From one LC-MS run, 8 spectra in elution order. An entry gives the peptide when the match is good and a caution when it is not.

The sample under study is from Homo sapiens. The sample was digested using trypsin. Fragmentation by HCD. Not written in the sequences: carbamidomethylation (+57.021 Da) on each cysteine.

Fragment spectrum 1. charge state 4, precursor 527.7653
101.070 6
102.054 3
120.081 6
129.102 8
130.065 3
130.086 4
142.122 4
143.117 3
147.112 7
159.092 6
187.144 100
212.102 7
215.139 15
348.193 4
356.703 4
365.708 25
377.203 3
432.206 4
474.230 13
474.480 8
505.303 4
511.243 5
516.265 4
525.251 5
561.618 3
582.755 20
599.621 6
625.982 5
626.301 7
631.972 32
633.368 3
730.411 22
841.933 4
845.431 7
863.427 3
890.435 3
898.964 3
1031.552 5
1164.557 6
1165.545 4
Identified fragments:
147.112  y1 +K
377.203  y3 +TE
505.303  y4 +K
633.368  y5 +Q
730.411  y6 +P
365.708  y6 2+
845.431  y7 +D
516.265  y8 2+ +W
561.618  y13 3+
599.621  y14 3+ +N
631.972  y15 3+ +P
474.230  y15 4+
215.139  b2 +TI
129.102  y1-H2O
130.086  y1-NH3
356.703  y6-H2O 2+
890.435  y14-NH3 2+
187.144  a2
212.102  PN internal
101.070  Q immonium
102.054  E immonium
159.092  W immonium
474.480  y15 4+ M+1
Assignment: TIPNHKEQEWDPQKTEK
Estimated confidence: 99%
Calculated mass: 2107.0334 Da; Residues the ladder does not order: T1-I2, H5-E9, T15-E16

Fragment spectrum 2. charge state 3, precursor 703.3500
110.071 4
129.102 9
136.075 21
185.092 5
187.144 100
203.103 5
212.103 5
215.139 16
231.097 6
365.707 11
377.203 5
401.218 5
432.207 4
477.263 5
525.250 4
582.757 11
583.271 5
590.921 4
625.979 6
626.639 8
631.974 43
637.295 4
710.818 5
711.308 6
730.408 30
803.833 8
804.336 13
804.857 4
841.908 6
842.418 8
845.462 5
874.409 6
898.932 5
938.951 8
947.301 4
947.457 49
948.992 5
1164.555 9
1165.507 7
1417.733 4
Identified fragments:
377.203  y3 +TEK
730.408  y6 +PQK
365.707  y6 2+
841.908  y13 2+
898.932  y14 2+ +N
947.457  y15 2+ +P
631.974  y15 3+
215.139  b2 +TI
129.102  y1-H2O
938.951  y15-NH3 2+
187.144  a2
203.103  TE-CO internal
212.103  PN internal
231.097  TE internal
110.071  H immonium
Assignment: TIPNHKEQEWDPQKTEK
Estimated confidence: 90%
Calculated mass: 2107.0334 Da; Residues the ladder does not order: T1-I2, H5-D11, P12-K14, T15-K17

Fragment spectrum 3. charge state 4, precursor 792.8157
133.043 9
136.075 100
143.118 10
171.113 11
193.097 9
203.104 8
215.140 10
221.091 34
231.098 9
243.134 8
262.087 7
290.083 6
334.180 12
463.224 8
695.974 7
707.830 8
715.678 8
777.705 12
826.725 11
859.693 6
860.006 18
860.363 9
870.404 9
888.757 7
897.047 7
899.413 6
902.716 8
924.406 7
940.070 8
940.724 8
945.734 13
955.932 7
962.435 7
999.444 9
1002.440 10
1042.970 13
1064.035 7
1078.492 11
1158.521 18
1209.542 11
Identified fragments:
221.091  b2 +YG
334.180  b3 +L
463.224  b4 +E
193.097  a2
133.043  C(cam) immonium
136.075  Y immonium
Assignment: YGLEECTCASSDGKDDKELCHVCCM[Oxidation]K
Estimated confidence: 60%

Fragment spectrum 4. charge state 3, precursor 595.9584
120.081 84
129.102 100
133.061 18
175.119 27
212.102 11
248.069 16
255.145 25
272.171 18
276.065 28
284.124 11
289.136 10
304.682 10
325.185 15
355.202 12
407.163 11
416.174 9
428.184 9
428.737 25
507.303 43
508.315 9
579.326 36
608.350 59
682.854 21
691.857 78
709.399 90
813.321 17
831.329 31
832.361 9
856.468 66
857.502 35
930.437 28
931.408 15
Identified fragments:
175.119  y1 +R
507.303  y4 +GFK
608.350  y5 +T
304.682  y5 2+
709.399  y6 +T
355.202  y6 2+
856.468  y7 +F
428.737  y7 2+
691.857  y13 2+
276.065  b2 +DC
831.329  b8
682.854  y13-H2O 2+
813.321  b8-H2O
407.163  b8-H2O 2+
248.069  a2
284.124  PGE internal
120.081  F immonium
Assignment: DCKPGEGSVFTTGFKR
Estimated confidence: 99%
Calculated mass: 1784.8516 Da; Residues the ladder does not order: D1-C2, P4-S8, G13-K15

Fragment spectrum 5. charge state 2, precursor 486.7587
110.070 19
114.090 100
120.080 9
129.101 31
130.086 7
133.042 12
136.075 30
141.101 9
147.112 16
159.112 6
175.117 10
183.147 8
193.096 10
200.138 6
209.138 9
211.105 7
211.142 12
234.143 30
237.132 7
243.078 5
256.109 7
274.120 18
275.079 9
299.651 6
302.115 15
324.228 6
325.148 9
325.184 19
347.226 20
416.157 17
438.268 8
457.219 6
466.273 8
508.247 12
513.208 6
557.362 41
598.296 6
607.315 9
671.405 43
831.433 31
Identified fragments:
147.112  y1 +K
234.143  y2 +S
347.226  y3 +I
557.362  y5 +PI
671.405  y6 +N
831.433  y7 +C
302.115  b2 +[Acetyl]-VC
416.157  b3 +N
513.208  b4 +P
129.101  y1-H2O
130.086  y1-NH3
114.090  a1
274.120  a2
183.147  PI-CO internal
211.142  PI internal
275.079  CN internal
324.228  PII internal
325.184  NPI internal
438.268  NPII internal
133.042  C(cam) immonium
Assignment: [Acetyl]-VCNPIISK
Estimated confidence: 99%
Calculated mass: 971.5110 Da; Residues the ladder does not order: none

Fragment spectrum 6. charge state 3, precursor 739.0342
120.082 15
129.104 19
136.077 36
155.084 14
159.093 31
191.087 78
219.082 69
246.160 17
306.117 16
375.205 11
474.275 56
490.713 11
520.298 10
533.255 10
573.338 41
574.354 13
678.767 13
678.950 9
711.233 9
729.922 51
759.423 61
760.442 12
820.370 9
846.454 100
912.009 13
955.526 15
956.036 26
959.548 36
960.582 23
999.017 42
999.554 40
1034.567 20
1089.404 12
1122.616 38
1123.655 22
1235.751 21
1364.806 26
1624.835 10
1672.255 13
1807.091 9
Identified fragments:
246.160  y2 +AR
375.205  y3 +E
474.275  y4 +V
573.338  y5 +V
759.423  y6 +W
846.454  y7 +S
959.548  y8 +L
1122.616  y9 +Y
999.017  y18 2+
219.082  b2 +M[Oxidation]A
306.117  b3 +S
490.713  b10 2+
155.084  b2-CH4SO
191.087  a2
136.077  Y immonium
159.093  W immonium
Assignment: M[Oxidation]ASSSGEGKELYLSWVVEAR
Estimated confidence: 99%
Calculated mass: 2214.0627 Da; Residues the ladder does not order: M1-A2, S4-E10, A19-R20

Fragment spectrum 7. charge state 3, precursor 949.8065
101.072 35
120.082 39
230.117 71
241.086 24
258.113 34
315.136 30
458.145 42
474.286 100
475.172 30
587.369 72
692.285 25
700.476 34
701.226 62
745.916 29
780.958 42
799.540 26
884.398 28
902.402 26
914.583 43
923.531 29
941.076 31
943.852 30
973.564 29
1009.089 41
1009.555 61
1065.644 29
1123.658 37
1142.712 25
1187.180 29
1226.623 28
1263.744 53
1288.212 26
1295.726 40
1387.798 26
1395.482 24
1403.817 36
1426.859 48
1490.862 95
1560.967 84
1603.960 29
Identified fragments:
474.286  y5
587.369  y6 +L
258.113  b2 +QE
315.136  b3 +G
241.086  b2-NH3
701.226  b6-NH3
101.072  a1
230.117  a2
Assignment: QEGCQDIATQLISNM[Oxidation]DIDVILGGGRK
Estimated confidence: 60%

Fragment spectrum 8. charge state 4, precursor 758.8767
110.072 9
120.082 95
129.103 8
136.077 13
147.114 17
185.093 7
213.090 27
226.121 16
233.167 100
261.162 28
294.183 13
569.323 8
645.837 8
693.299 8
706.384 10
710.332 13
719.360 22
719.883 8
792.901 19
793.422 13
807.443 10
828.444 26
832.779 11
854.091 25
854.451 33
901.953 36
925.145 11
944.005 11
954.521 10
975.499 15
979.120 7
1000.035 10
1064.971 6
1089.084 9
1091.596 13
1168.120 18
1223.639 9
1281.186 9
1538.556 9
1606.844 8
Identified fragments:
147.114  y1 +K
294.183  y2 +F
706.384  y5 +HQF
645.837  y10 2+
719.360  y11 2+ +F
792.901  y12 2+ +F
901.953  y14 2+ +FA
854.091  y21 3+
261.162  b2 +FI
129.103  y1-H2O
233.167  a2
185.093  PD-CO internal
213.090  PD internal
226.121  PQ internal
110.072  H immonium
120.082  F immonium
Assignment: FIPDPQGTNLM[Oxidation]FAFFAQHFTHQFFK
Estimated confidence: 90%
Calculated mass: 3031.4480 Da; Residues the ladder does not order: F1-I2, P3-D4, P5-M11, F12-A13, A16-T20, H21-F23